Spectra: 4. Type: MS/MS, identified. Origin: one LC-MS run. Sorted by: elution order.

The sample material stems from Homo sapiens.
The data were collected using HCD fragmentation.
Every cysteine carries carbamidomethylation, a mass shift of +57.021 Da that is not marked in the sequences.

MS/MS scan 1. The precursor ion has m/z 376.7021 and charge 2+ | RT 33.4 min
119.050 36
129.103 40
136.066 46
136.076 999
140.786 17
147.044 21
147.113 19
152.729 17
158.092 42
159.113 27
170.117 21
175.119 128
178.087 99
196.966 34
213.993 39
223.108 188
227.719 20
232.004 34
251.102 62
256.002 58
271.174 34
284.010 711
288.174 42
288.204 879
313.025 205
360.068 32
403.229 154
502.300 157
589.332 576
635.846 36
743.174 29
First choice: YSVDLR, very strong, 99%
Error: +4.2 ppm | Stretches of unproven order: none
Fragment assignments:
| m/z | ion |
|---|---|
| 136.076 | Imm-Y |
| 288.204 | y2 |
| 589.332 | y5 |
| 223.108 | a2 |
| 502.300 | y4 |
| 403.229 | y3 |
| 175.119 | y1 |
| 251.102 | b2 |
| 158.092 | y1-NH3 |
| 271.174 | y2-NH3 |

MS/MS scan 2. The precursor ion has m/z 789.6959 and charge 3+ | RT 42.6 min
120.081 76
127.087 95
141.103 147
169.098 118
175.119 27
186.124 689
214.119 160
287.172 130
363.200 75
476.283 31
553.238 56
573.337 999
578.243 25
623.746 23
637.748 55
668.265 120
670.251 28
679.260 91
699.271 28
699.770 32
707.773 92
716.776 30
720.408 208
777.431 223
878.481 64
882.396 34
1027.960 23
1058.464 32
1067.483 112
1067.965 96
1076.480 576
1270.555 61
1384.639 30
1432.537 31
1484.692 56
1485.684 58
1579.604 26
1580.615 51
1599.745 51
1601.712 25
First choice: VPGSSSHDTLCTSCTGFPLSTR, strong, 90%
Error: +1.2 ppm | Stretches of unproven order: V1-C14, S20-T21
Fragment assignments:
| m/z | ion |
|---|---|
| 573.337 | y5 |
| 777.431 | y7 |
| 720.408 | y6 |
| 287.172 | y5^2 |
| 120.081 | Imm-F |
| 363.200 | y3 |
| 878.481 | y8 |
| 553.238 | internal PGSSSH |
| 476.283 | y4 |
| 175.119 | y1 |

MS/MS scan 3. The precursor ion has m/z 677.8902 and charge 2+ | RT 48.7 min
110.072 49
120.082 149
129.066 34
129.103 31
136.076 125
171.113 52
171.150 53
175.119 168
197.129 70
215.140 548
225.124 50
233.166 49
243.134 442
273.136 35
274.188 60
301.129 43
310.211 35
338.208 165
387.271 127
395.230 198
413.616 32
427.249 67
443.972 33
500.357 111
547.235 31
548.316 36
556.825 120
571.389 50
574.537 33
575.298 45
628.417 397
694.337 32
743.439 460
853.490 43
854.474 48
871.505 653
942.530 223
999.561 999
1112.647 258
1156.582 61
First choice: ELLGAQDGALLVR, very strong, 99%
Error: +3.1 ppm | Stretches of unproven order: E1-L2
Fragment assignments:
| m/z | ion |
|---|---|
| 999.561 | y10 |
| 871.505 | y8 |
| 215.140 | a2 |
| 743.439 | y7 |
| 243.134 | b2 |
| 628.417 | y6 |
| 1112.647 | y11 |
| 942.530 | y9 |
| 395.230 | b4-H2O |
| 175.119 | y1 |
| 338.208 | b3-H2O |
| 387.271 | y3 |
| 556.825 | y11^2 |
| 500.357 | y4 |
| 427.249 | y8-H2O^2 |
| 274.188 | y2 |
| 171.113 | internal LG |
| 225.124 | b2-H2O |
| 571.389 | y5 |
| 854.474 | y8-NH3 |
| 853.490 | y8-H2O |
| 548.316 | y11-NH3^2 |
| 129.066 | internal GA |

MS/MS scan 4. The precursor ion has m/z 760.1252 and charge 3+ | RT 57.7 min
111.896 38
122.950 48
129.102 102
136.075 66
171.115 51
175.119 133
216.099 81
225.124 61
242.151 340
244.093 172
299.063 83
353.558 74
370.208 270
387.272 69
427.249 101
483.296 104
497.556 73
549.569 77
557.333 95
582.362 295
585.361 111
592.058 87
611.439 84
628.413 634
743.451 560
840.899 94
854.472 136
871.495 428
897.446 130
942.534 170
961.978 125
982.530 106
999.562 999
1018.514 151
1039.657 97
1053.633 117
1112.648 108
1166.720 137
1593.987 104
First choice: KLRRRLTELLGAQDGALLVR, strong, 90%
Error: -9.6 ppm | Stretches of unproven order: K1-L9, G15-L17, L18-V19
Fragment assignments:
| m/z | ion |
|---|---|
| 999.562 | y10 |
| 628.413 | y6 |
| 743.451 | y7 |
| 871.495 | y8 |
| 242.151 | internal LGA |
| 370.208 | internal LGAQ |
| 244.093 | internal QD |
| 942.534 | y9 |
| 854.472 | y8-NH3 |
| 175.119 | y1 |
| 1112.648 | y11 |
| 982.530 | y10-NH3 |
| 427.249 | y8-H2O^2 |
| 216.099 | internal QD-CO |
| 387.272 | y3 |
| 171.115 | internal LG |